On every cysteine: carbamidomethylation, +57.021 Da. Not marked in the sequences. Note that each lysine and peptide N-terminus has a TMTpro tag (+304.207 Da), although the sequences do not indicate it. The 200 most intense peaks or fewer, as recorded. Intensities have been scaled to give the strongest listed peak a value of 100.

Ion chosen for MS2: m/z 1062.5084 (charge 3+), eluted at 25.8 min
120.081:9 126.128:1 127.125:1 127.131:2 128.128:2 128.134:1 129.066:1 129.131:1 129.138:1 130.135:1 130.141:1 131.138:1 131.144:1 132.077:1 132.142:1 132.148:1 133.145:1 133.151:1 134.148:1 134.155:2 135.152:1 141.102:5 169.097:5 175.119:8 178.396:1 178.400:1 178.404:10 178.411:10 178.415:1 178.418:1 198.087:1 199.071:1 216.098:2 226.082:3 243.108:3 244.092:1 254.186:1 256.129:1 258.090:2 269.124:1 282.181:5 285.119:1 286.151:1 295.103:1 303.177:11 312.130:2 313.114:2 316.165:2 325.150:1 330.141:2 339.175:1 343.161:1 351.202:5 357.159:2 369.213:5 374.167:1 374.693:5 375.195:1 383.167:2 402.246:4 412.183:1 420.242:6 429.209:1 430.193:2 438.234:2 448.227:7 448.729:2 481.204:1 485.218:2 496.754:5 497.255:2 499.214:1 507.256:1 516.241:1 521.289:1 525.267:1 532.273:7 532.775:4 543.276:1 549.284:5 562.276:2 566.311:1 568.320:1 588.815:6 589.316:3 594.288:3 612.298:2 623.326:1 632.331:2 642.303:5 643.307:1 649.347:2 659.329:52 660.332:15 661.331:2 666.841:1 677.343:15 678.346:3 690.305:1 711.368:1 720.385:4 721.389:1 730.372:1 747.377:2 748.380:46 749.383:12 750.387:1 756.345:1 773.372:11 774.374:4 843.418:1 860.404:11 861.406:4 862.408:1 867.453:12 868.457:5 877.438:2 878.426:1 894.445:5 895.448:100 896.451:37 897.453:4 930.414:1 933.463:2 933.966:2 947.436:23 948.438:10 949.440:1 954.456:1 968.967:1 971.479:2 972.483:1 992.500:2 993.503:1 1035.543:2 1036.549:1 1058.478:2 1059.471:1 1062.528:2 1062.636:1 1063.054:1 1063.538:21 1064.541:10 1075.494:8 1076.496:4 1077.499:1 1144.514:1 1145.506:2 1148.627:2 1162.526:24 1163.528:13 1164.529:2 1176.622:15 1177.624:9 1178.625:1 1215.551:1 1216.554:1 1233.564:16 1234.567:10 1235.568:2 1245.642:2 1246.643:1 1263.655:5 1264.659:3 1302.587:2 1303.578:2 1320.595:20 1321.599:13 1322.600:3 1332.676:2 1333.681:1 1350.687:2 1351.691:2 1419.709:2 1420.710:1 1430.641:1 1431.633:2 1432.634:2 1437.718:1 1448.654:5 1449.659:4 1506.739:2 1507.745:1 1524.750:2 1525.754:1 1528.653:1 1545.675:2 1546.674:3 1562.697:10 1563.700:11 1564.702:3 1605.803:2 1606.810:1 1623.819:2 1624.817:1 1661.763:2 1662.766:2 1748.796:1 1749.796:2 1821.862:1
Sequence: DEQAFPALSSSSVNQSASQSSNPCVQR
Confidence: 0.99
Not ruled out: none close
Modifications: only the fixed ones
Formula: C124[13C]7H210N38[15N]2O50S
Share of listed intensity explained: 81%
Bonds covered: 25 of 26
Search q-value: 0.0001
Species: Homo sapiens
Stretches of unproven order: A7-L8
Annotation:
- 175.12: y1 +R
- 303.18: y2 +Q
- 402.25: y3 +V
- 562.28: y4 +C
- 659.33: y5 +P
- 773.37: y6 +N
- 860.40: y7 +S
- 947.44: y8 +S
- 1075.49: y9 +Q
- 1162.53: y10 +S
- 1233.56: y11 +A
- 1320.60: y12 +S
- 1448.65: y13 +Q
- 1562.70: y14 +N
- 1661.76: y15 +V
- 1748.80: y16 +S
- 420.24: b1 +D
- 549.28: b2 +E
- 677.34: b3 +Q
- 748.38: b4 +A
- 895.45: b5 +F
- 992.50: b6 +P
- 1176.62: b8 +AL
- 1263.66: b9 +S
- 1350.69: b10 +S
- 1437.72: b11 +S
- 1524.75: b12 +S
- 1623.82: b13 +V
- 286.15: y2-NH3
- 642.30: y5-NH3
- 756.35: y6-NH3
- 930.41: y8-NH3
- 1058.48: y9-NH3
- 1144.51: y10-H2O
- 1145.51: y10-NH3
- 1215.55: y11-H2O
- 1302.59: y12-H2O
- 1303.58: y12-NH3
- 1430.64: y13-H2O
- 1431.63: y13-NH3
- 1545.68: y14-NH3
- 730.37: b4-H2O
- 877.44: b5-H2O
- 878.43: b5-NH3
- 1245.64: b9-H2O
- 1332.68: b10-H2O
- 1419.71: b11-H2O
- 1506.74: b12-H2O
- 1605.80: b13-H2O
- 521.29: a2
- 649.35: a3
- 720.39: a4
- 867.45: a5
- 1148.63: a8
- 141.10: internal-PA-CO
- 169.10: internal-PA
- 198.09: internal-QS-H2O
- 216.10: internal-QS
- 243.11: internal-NQ
- 258.09: internal-PC
- 282.18: internal-PAL
- 312.13: internal-NQS-H2O
- 316.17: internal-AFP
- 330.14: internal-NQS
- 357.16: internal-PCV
- 369.21: internal-PALS
- 374.17: internal-QSAS
- 429.21: internal-SVNQ
- 485.22: internal-PCVQ
- 543.28: internal-PALSSS
- 120.08: imm. F
- 126.13: tag reporter
- 127.13: tag reporter
- 127.13: tag reporter
- 128.13: tag reporter
- 128.13: tag reporter
- 129.13: tag reporter
- 129.14: tag reporter
- 130.14: tag reporter
- 130.14: tag reporter
- 131.14: tag reporter
- 131.14: tag reporter
- 132.14: tag reporter
- 132.15: tag reporter
- 133.15: tag reporter
- 133.15: tag reporter
- 134.15: tag reporter
- 134.16: tag reporter
- 135.15: tag reporter
- 643.31: y5-NH3 isotope
- 660.33: y5 isotope
- 661.33: y5 2nd isotope
- 678.35: b3 isotope
- 721.39: a4 isotope
- 749.38: b4 isotope
- 750.39: b4 2nd isotope
- 774.37: y6 isotope
- 861.41: y7 isotope
- 862.41: y7 2nd isotope
- 868.46: a5 isotope
- 896.45: b5 isotope
- 897.45: b5 2nd isotope
- 948.44: y8 isotope
- 949.44: y8 2nd isotope
- 993.50: b6 isotope
- 1076.50: y9 isotope
- 1077.50: y9 2nd isotope
- 1163.53: y10 isotope
- 1164.53: y10 2nd isotope
- 1177.62: b8 isotope
- 1178.63: b8 2nd isotope
- 1216.55: y11-H2O isotope
- 1234.57: y11 isotope
- 1235.57: y11 2nd isotope
- 1246.64: b9-H2O isotope
- 1264.66: b9 isotope
- 1321.60: y12 isotope
- 1322.60: y12 2nd isotope
- 1333.68: b10-H2O isotope
- 1351.69: b10 isotope
- 1420.71: b11-H2O isotope
- 1432.63: y13-NH3 isotope
- 1449.66: y13 isotope
- 1507.75: b12-H2O isotope
- 1525.75: b12 isotope
- 1546.67: y14-NH3 isotope
- 1563.70: y14 isotope
- 1564.70: y14 2nd isotope
- 1606.81: b13-H2O isotope
- 1624.82: b13 isotope
- 1662.77: y15 isotope
- 1749.80: y16 isotope

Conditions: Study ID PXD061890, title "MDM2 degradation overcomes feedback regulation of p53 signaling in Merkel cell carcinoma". The sample material stems from Homo sapiens. For digestion, trypsin was used. Setup: Orbitrap Fusion Lumos, HCD.